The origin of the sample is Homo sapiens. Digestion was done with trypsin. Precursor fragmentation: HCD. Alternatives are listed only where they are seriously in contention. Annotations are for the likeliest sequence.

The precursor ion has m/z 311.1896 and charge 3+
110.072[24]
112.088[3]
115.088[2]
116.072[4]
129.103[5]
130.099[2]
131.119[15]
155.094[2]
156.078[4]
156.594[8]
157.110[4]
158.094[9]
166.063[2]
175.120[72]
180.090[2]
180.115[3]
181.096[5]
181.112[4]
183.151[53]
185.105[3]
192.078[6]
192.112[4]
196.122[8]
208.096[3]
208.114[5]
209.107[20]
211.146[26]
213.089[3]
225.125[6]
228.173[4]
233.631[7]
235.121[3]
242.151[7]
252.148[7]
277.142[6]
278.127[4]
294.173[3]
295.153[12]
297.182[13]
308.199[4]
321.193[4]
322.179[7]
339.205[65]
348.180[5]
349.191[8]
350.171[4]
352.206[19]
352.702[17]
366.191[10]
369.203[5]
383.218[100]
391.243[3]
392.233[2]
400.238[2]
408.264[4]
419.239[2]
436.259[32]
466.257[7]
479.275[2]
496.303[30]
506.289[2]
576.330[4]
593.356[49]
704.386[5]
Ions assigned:
175.120	y1 +R
156.594	y2^2 +H
383.218	y3 +A
192.112	y3^2
496.303	y4 +L
593.356	y5 +P
297.182	y5^2
211.146	b2 +PL
339.205	b3 +Q
436.259	b4 +P
157.110	y1-H2O
158.094	y1-NH3
295.153	y2-NH3
366.191	y3-NH3
479.275	y4-NH3
576.330	y5-NH3
704.386	y6-NH3
352.702	y6-NH3^2
321.193	b3-H2O
322.179	b3-NH3
183.151	a2
408.264	a4
209.107	internal AH
242.151	internal LQ
110.072	H immonium
112.088	R-NH3 immonium
Peptide call: PLQPLAHR
Probability: 0.99
Modified residues: none | Formula: C42H70N14O10 | Calculated mass: 930.5399 Da | From protein: Carbonic anhydrase-related protein 11 (CA11, O75493) | Protein positions: 290-297 | Taxon: Homo sapiens | Measured neutral mass: 930.547 Da | Order not shown by the fragments: P1-L2